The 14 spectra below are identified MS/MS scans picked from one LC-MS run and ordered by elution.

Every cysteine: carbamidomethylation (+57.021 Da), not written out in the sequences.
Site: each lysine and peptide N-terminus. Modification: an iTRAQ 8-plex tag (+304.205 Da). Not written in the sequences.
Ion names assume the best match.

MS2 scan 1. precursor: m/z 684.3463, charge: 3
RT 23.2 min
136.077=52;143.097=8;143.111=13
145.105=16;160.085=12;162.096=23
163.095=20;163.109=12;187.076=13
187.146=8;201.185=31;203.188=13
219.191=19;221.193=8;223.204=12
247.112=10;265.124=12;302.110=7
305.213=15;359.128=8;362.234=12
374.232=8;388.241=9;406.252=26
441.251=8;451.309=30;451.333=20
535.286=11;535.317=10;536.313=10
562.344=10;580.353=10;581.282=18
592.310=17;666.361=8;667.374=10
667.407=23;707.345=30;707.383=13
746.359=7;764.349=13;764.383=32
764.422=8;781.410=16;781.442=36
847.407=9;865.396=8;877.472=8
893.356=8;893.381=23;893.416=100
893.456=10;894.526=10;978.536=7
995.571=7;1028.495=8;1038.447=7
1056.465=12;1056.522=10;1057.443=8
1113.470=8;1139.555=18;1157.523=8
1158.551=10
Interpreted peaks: 580.35 y2; 781.44 y4; 894.53 y5; 995.57 y6; 707.35 b4; 764.38 b5; 893.42 b6; 1056.47 b7; 1157.52 b8; 562.34 y2-H2O; 764.42 y4-NH3; 978.54 y6-NH3; 746.36 b5-H2O; 1038.45 b7-H2O; 136.08 imm Y; 305.21 tag ion
Match: TEGDGEYTLNSEK - 99%
Measured neutral mass: 2050.017 Da
Order taken from the database: T1-D4, N10-S11, E12-K13

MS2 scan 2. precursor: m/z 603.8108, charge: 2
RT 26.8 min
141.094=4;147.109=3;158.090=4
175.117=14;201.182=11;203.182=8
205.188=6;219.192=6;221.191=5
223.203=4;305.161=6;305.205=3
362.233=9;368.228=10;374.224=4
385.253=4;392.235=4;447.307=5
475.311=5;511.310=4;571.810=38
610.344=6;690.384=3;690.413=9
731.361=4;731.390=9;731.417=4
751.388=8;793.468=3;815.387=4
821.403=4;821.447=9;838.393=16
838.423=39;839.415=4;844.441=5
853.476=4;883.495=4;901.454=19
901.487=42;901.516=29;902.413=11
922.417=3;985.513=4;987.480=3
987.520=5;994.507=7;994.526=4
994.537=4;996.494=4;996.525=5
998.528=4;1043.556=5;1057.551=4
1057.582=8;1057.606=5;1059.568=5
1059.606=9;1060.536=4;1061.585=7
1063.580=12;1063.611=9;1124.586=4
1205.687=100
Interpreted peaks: 175.12 y1; 815.39 y7; 610.34 b3; 158.09 y1-NH3; 305.16 y2-NH3; 751.39 y7-CH4SO; 821.45 b6-CH4SO; 511.31 a2
Match: SFAAGM[+15.9949]FR - 90%
Measured neutral mass: 1205.607 Da
Order taken from the database: F2-A3, A4-F7

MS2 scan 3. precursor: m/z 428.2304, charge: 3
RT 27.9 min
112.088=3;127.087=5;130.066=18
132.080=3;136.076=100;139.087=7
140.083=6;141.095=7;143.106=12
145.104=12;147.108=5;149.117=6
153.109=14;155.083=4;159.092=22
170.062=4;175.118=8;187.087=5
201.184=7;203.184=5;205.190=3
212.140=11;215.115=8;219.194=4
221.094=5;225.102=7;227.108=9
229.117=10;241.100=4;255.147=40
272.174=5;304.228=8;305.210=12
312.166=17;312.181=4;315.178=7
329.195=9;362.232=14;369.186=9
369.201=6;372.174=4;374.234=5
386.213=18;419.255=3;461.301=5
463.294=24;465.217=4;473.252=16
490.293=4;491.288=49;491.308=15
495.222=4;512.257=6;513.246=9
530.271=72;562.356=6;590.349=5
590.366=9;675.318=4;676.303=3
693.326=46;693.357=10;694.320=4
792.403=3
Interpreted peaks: 175.12 y1; 272.17 y2; 329.20 y3; 386.21 y4; 473.25 y5; 530.27 y6; 693.33 y7; 792.40 y8; 491.29 b1; 590.37 b2; 255.15 y2-NH3; 312.17 y3-NH3; 369.19 y4-NH3; 512.26 y6-H2O; 513.25 y6-NH3; 675.32 y7-H2O; 676.30 y7-NH3; 463.29 a1; 562.36 a2; 127.09 int(GP-CO); 155.08 int(GP); 221.09 int(YG); 112.09 imm R-NH3; 136.08 imm Y; 159.09 imm W
Match: WVYGSGGPR - 99%
Measured neutral mass: 1281.669 Da
Order taken from the database: none

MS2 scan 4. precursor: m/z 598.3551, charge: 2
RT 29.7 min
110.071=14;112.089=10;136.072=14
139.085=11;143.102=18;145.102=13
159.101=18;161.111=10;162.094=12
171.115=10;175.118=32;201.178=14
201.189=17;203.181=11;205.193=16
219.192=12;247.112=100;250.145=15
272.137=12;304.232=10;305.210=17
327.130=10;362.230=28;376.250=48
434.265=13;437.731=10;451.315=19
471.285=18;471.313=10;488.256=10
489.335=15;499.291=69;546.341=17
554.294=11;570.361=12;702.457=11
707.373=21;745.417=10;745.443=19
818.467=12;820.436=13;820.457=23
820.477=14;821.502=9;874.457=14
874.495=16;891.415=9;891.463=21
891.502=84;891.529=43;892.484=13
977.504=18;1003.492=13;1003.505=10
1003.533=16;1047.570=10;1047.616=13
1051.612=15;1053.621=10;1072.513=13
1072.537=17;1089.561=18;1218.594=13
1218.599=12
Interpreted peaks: 175.12 y1; 707.37 y7; 820.48 y8; 376.25 b1; 489.34 b2; 702.46 b5
Match: ALGVGFATR - 90%
Measured neutral mass: 1194.696 Da
Order taken from the database: G3-G5, F6-T8

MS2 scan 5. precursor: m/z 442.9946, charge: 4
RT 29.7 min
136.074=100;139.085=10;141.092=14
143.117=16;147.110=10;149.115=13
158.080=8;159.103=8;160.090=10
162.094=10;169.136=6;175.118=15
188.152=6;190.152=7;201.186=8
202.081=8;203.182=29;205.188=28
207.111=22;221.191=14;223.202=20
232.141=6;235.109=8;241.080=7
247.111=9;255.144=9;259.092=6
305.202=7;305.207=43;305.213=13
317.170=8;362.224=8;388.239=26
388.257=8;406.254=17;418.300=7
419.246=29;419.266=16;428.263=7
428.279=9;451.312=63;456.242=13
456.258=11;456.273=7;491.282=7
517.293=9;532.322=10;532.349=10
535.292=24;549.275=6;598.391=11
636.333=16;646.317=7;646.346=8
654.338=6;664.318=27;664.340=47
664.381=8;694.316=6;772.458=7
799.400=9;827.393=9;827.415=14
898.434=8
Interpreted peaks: 451.31 y1; 598.39 y2; 772.46 y4; 406.25 b1; 535.29 b2; 664.34 b3; 827.42 b4; 898.43 b5; 517.29 b2-H2O; 646.35 b3-H2O; 636.33 a3; 136.07 imm Y; 305.21 tag ion
Match: TEEYAVSSFK - 99%
Measured neutral mass: 1767.949 Da
Order taken from the database: none

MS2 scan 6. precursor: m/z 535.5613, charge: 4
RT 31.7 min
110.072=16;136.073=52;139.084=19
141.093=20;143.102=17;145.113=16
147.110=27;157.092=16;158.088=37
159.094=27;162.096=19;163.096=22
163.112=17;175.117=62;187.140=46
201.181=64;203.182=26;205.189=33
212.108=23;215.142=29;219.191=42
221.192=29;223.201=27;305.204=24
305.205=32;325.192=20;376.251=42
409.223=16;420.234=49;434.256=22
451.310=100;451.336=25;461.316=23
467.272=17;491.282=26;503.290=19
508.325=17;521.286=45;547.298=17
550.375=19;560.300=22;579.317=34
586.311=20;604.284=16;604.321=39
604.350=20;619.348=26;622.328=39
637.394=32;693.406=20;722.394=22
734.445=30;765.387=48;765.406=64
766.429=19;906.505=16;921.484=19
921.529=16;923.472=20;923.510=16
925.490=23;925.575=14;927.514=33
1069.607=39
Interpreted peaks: 451.31 y1; 420.23 b1; 521.29 b2; 622.33 b3; 637.39 y9-NH3++; 604.32 b3-H2O
Match: DTTVQTLTLQPSVK - 90%
Measured neutral mass: 2138.216 Da
Order taken from the database: V4-V13

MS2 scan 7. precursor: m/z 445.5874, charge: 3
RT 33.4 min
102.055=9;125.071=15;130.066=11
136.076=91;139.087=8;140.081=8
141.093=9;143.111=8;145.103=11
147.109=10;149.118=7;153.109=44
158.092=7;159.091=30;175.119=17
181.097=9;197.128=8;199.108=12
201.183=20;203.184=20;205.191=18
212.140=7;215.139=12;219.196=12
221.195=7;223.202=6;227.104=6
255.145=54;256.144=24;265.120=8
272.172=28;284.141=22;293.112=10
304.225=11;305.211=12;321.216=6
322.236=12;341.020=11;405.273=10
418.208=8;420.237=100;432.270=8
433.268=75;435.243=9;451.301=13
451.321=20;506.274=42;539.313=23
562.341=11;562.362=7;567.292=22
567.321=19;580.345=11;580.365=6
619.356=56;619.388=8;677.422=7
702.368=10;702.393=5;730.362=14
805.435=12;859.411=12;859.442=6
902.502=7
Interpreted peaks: 175.12 y1; 272.17 y2; 435.24 y3; 506.27 y4; 619.36 y5; 805.44 y6; 902.50 y7; 433.27 b1; 158.09 y1-NH3; 255.15 y2-NH3; 418.21 y3-NH3; 405.27 a1; 136.08 imm Y; 159.09 imm W; 305.21 tag ion
Match: QPWLAYPR - 99%
Measured neutral mass: 1333.740 Da
Order taken from the database: none

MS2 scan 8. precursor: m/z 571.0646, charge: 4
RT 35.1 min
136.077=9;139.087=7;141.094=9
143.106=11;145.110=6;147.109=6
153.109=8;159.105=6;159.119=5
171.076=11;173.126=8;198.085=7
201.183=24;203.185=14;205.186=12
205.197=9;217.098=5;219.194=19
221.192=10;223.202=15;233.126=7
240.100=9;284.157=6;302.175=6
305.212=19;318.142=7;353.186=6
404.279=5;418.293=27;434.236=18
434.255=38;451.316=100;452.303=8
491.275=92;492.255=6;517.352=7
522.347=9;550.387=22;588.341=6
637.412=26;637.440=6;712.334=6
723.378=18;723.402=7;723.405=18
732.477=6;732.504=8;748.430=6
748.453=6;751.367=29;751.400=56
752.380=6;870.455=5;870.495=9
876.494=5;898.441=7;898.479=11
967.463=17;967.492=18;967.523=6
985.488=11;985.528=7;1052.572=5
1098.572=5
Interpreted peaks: 451.32 y1; 550.39 y2; 637.41 y3; 434.26 b1; 491.28 b2; 751.40 b4; 985.49 b6; 1098.57 b7; 748.45 y4-NH3; 876.49 y5-H2O; 967.49 b6-H2O; 318.14 int(GPY); 136.08 imm Y; 305.21 tag ion
Match: EGPYFSLTSTEQSVK - 90%
Measured neutral mass: 2280.229 Da
Order taken from the database: P3-Y4, F5-S6, T8-Q12

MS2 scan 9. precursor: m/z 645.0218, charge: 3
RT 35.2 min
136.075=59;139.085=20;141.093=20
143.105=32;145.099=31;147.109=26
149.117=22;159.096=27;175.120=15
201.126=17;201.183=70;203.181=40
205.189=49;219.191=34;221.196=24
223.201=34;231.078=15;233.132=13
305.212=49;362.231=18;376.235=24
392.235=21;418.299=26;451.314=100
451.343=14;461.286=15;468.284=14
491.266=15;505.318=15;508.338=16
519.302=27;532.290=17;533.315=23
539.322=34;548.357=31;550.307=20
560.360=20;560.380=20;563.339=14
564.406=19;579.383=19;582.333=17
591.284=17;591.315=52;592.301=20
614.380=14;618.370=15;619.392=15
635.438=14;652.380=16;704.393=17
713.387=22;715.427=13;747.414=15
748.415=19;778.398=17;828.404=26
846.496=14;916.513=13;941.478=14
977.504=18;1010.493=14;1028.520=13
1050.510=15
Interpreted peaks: 451.31 y1; 614.38 y2; 715.43 y3; 519.30 b2; 618.37 b3; 747.41 b4; 977.50 b6; 136.08 imm Y; 305.21 tag ion
Match: VDVETELQTYK - 99%
Measured neutral mass: 1932.044 Da
Order taken from the database: V1-D2, T5-E6, L7-Q8

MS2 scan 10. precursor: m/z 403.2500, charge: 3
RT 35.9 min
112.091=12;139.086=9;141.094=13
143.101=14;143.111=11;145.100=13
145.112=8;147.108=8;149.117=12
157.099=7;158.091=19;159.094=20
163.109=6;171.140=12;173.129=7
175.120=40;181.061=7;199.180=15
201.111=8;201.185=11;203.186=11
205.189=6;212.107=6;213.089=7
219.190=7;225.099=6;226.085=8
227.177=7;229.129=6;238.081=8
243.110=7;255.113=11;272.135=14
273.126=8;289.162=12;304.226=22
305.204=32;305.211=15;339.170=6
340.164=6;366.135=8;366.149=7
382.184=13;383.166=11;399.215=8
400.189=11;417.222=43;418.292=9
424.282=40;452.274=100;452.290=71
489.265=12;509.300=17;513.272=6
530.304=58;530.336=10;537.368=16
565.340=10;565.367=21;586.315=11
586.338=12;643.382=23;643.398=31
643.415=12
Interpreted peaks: 175.12 y1; 289.16 y2; 417.22 y3; 530.30 y4; 643.38 y5; 452.27 b1; 565.37 b2; 158.09 y1-NH3; 272.14 y2-NH3; 400.19 y3-NH3; 513.27 y4-NH3; 424.28 a1; 537.37 a2; 305.21 tag ion
Match: FILIQNR - 99%
Measured neutral mass: 1206.728 Da
Order taken from the database: none

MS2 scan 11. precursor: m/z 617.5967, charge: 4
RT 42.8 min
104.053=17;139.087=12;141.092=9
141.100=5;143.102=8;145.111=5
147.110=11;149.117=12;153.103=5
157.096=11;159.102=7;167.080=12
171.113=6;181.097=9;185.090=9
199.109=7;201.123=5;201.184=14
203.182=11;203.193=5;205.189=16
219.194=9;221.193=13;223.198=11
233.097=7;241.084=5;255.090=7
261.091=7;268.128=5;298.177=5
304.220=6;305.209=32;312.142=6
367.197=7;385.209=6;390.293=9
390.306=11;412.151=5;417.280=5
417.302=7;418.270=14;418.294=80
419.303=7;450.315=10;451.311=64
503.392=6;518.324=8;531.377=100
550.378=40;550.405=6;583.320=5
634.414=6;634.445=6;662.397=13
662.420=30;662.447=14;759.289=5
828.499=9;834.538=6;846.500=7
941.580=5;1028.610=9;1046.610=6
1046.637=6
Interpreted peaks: 451.31 y1; 550.38 y2; 834.54 y5; 418.29 b1; 531.38 b2; 662.42 b3; 846.50 b5; 1046.61 b7; 828.50 b5-H2O; 941.58 b6-H2O; 1028.61 b7-H2O; 390.31 a1; 503.39 a2; 634.41 a3; 157.10 int(PS-CO); 167.08 int(PS-H2O); 185.09 int(PS); 201.12 int(SL); 104.05 imm M; 305.21 tag ion
Match: ILMPSLSPTMEEGNIVK - 99%
Measured neutral mass: 2466.358 Da
Order taken from the database: P4-S5, L6-S7, P8-E12, G13-I15

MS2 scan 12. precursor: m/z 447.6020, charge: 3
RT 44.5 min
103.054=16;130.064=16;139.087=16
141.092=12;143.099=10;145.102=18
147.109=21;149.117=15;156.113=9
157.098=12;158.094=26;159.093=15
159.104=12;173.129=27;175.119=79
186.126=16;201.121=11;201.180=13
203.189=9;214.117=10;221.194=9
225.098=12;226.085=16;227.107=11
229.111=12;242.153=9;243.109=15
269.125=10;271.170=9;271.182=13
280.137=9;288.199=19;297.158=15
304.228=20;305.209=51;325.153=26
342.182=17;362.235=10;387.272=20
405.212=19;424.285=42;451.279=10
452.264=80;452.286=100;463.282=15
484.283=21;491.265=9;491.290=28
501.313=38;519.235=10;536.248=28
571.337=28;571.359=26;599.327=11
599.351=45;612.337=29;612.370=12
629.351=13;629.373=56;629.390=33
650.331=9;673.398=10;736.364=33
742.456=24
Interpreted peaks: 175.12 y1; 288.20 y2; 387.27 y3; 501.31 y4; 629.37 y5; 742.46 y6; 452.29 b1; 599.35 b2; 158.09 y1-NH3; 484.28 y4-NH3; 424.29 a1; 571.36 a2
Match: FFIQNVLR - 99%
Measured neutral mass: 1339.784 Da
Order taken from the database: none

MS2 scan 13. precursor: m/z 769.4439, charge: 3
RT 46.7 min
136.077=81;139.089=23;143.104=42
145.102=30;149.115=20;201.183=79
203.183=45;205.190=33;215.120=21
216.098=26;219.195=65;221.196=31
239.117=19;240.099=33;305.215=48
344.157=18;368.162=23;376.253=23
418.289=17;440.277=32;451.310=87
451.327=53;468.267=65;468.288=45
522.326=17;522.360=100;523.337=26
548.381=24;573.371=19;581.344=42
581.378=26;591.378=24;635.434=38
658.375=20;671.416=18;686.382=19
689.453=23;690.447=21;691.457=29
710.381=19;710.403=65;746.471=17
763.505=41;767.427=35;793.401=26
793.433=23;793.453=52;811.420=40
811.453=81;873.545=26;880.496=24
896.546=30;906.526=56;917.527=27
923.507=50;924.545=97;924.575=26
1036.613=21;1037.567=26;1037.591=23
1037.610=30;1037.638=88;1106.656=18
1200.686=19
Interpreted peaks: 451.31 y1; 522.36 y2; 635.43 y3; 763.51 y4; 1106.66 y7; 468.27 b1; 710.40 b3; 811.45 b4; 924.55 b5; 1037.61 b6; 1200.69 b7; 746.47 y4-NH3; 793.43 b4-H2O; 906.53 b5-H2O; 440.28 a1; 896.55 a5; 344.16 int(SQQ); 136.08 imm Y; 305.22 tag ion
Match: YLETLLYSQQQLAK - 99%
Measured neutral mass: 2305.310 Da
Order taken from the database: L2-E3, S8-Q10

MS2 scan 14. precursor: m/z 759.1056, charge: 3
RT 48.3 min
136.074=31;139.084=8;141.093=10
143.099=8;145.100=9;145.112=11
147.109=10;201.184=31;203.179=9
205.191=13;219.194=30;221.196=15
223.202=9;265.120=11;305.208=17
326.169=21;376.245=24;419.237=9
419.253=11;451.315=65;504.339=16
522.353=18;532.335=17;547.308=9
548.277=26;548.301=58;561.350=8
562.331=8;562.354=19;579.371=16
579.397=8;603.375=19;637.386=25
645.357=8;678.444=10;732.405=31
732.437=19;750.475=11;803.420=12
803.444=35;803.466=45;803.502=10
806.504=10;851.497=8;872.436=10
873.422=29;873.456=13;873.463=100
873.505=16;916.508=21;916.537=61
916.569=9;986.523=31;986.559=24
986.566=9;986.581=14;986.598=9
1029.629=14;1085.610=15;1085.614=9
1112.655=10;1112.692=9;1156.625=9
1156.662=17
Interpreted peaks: 451.32 y1; 579.37 y2; 678.44 y3; 806.50 y4; 376.25 b1; 548.30 b3; 645.36 b4; 873.46 b6; 986.56 b7; 1085.61 b8; 1156.66 b9; 562.35 y2-NH3; 326.17 int(DPL)
Match: AGDPLDLVALAEQVQK - 99%
Measured neutral mass: 2274.295 Da
Order taken from the database: G2-D3, L5-D6, L10-E12

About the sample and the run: The sample originates from Felis catus. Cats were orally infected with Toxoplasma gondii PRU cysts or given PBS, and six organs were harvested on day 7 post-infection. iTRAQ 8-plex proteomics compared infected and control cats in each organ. The sample: time: 7 days post-infection. Proteolysis: trypsin. Mass spectrometer used: TripleTOF 5600.